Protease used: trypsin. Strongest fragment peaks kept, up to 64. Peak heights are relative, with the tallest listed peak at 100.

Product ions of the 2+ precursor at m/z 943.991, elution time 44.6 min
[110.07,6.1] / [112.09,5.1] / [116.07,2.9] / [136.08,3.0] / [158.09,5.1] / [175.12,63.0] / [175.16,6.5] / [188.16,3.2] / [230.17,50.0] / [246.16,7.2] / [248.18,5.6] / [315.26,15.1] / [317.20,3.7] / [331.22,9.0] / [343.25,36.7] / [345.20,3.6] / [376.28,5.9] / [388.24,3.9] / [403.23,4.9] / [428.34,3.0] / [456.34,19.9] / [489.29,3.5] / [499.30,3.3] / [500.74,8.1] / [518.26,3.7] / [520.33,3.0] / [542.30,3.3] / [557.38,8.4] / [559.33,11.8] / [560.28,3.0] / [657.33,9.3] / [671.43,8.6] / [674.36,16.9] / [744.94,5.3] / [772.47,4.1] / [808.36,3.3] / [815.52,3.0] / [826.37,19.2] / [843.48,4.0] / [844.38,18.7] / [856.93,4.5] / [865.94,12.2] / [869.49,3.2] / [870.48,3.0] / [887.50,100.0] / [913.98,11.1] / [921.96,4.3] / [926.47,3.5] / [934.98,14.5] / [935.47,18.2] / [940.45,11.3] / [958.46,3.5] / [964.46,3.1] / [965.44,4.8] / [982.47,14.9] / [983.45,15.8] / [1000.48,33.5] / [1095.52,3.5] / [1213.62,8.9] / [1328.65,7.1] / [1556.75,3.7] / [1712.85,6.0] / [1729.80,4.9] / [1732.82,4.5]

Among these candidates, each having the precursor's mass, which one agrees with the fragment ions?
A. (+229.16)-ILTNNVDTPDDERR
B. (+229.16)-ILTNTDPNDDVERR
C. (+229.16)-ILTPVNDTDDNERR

Candidate B, (+229.16)-ILTNTDPNDDVERR. The b and y ion matches total 9 for A, 17 for B and 8 for C.

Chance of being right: 99%
Labelled peaks: 887.50 = b6, 175.12 = y1, 230.17 = cleaved tag, 343.25 = b1, 1000.48 = y8, 456.34 = b2, 935.47 = precursor-17(2+), 674.36 = y5, 983.45 = y8-17, 315.26 = a1, 982.47 = y8-18, 934.98 = precursor-18(2+), 559.33 = y4, 657.33 = y5-17, 331.22 = y2, 1213.62 = b9, 671.43 = b4, 557.38 = b3, 500.74 = y8(2+), 1328.65 = b10, 1712.85 = b13, 158.09 = y1-17, 112.09 = imm. R-17, 856.93 = b13(2+), 772.47 = b5, 1556.75 = b12, 542.30 = y4-17, 869.49 = b6-18, 428.34 = a2, 870.48 = b6-17